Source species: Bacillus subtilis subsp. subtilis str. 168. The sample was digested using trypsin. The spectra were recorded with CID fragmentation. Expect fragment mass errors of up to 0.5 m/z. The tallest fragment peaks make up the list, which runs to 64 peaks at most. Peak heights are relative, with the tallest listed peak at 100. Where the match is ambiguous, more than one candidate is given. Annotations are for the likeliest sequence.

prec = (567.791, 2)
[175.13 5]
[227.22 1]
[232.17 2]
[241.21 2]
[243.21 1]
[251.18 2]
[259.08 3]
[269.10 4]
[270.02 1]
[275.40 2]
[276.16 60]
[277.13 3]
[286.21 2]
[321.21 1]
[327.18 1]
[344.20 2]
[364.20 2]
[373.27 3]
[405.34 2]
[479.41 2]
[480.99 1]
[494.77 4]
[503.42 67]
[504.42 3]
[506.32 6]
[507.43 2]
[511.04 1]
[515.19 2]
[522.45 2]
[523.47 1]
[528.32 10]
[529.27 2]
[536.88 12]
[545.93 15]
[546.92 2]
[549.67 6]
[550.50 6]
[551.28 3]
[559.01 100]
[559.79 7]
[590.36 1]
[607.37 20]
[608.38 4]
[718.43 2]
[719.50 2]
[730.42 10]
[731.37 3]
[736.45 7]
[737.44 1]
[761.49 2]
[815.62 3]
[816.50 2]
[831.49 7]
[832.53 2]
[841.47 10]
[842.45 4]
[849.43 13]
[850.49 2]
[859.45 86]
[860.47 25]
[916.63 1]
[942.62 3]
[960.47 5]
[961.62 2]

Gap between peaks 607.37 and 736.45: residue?
The match is glutamate (E): gap 129.08, residue mass 129.04.

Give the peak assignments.
175.13 [y1], 259.08 [y2-NH3], 269.10 [b2-NH3], 276.16 [y2], 286.21 [b2], 405.34 [y3], 503.42 [y8^2], 506.32 [y4], 507.43 [y4 M+1], 528.32 [b4], 529.27 [b4 M+1], 559.01 [precursor-H2O^2], 607.37 [y5], 608.38 [y5 M+1], 730.42 [b6], 731.37 [b6 M+1], 736.45 [y6], 737.44 [y6 M+1], 841.47 [b7-H2O], 849.43 [y7], 850.49 [y7 M+1], 859.45 [b7], 860.47 [b7 M+1], 942.62 [b8-H2O], 960.47 [b8], 961.62 [b8 M+1]

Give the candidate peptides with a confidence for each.
  ERIETTETR	99%

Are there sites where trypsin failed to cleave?
1 found, after R2.

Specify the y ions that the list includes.
y1, y2, y3, y4, y5, y6, y7 and y8.

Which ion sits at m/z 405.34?
The ion observed at m/z 405.34 is y3. It represents the last 3 residues (ETR), charge 1+.

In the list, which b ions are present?
b2, b4, b6, b7 and b8.